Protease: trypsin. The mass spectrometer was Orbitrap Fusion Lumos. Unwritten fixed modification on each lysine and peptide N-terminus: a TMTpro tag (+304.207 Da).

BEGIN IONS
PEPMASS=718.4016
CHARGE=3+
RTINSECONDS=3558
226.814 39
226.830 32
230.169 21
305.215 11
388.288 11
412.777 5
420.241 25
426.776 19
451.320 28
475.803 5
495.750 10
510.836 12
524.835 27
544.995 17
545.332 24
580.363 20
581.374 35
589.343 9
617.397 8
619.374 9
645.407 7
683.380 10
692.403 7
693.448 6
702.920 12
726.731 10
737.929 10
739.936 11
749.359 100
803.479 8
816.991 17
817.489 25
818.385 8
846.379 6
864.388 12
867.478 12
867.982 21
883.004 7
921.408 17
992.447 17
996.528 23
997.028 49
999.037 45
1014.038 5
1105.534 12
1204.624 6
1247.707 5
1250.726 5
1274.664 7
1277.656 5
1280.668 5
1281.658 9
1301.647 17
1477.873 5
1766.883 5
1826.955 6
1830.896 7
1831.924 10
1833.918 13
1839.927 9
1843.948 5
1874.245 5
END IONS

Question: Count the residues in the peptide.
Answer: Its length is 14 residues.

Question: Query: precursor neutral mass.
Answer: A neutral mass of 2152.183 Da follows from (m/z − 1.00728) × 3.

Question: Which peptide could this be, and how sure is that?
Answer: DKPVLAGN[Deamidated]SIMQDR
Confidence: very high, 99%

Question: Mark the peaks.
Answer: 305.215 = intact tag, 420.241 = b1, 426.776 = b2++, 524.835 = b4++, 581.374 = b5++, 645.407 = b7++, 702.920 = b8++, 737.929 = b9-NH3++, 749.359 = y6, 846.379 = y7-H2O, 864.388 = y7, 867.478 = y13++, 867.982 = y13++ isotope, 921.408 = y8, 992.447 = y9, 1105.534 = y10, 1301.647 = y12

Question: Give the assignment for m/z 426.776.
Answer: m/z 426.776 = b2++; the first 2 residues (DK), charge 2+.

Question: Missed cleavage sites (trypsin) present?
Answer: Count: 0.